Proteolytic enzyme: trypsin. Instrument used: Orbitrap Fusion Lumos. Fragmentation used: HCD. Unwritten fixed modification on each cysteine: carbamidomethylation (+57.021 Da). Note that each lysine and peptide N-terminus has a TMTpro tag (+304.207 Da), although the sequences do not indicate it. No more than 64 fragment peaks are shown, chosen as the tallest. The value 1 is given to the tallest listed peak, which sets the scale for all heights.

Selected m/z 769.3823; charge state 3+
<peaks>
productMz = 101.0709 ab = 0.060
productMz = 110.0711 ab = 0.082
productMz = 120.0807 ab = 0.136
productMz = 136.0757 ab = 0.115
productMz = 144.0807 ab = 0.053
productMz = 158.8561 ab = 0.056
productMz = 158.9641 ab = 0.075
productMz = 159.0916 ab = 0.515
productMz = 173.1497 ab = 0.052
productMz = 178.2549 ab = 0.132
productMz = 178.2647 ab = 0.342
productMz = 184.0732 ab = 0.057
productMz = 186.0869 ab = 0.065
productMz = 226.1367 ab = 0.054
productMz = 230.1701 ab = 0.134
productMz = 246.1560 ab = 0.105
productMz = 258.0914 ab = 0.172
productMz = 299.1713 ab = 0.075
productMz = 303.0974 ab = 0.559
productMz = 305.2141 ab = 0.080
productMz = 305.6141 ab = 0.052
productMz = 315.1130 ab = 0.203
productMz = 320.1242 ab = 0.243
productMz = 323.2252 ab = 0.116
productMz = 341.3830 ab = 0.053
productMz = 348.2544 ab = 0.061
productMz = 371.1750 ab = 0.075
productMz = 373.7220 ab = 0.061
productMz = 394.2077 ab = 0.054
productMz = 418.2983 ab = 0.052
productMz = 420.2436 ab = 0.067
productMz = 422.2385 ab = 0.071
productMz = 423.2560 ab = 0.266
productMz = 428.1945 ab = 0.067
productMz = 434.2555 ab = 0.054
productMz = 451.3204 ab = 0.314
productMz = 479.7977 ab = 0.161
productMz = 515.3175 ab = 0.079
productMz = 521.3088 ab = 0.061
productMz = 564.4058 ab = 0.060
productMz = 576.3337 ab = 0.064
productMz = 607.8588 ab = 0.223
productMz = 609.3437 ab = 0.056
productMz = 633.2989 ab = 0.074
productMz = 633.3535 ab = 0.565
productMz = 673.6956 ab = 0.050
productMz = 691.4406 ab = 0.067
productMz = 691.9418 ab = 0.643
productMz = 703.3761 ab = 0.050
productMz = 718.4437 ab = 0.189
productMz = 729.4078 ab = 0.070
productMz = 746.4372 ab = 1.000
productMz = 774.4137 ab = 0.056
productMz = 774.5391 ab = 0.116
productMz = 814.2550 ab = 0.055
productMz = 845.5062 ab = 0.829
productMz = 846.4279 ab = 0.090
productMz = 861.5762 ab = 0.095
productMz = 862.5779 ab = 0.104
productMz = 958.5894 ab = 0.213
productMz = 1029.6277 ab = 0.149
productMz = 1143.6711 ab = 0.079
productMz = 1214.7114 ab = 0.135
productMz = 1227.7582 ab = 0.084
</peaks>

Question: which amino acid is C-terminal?
D, aspartate.

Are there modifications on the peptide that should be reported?
No, there is none to report.

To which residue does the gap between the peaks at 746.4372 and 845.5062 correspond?
Subtraction gives 99.0690, which matches the residue mass of valine (V) (99.0684).

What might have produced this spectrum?
DVGGIVLANACGPCIGQWD (confidence 0.99)

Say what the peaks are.
101.07 immonium Q, 159.09 immonium W, 299.17 int. LAN, 305.21 whole tag, 315.11 int. CGP, 320.12 y2, 371.18 int. PCI, 420.24 b1, 428.19 int. GPCI, 576.33 b3, 633.35 b4, 718.44 a5, 746.44 b5, 845.51 b6, 958.59 b7, 1029.63 b8, 1143.67 b9, 1214.71 b10

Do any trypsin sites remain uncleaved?
No missed sites.

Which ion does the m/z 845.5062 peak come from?
That's b6 at m/z 845.5062, in other words the first 6 residues (DVGGIV), charge 1+.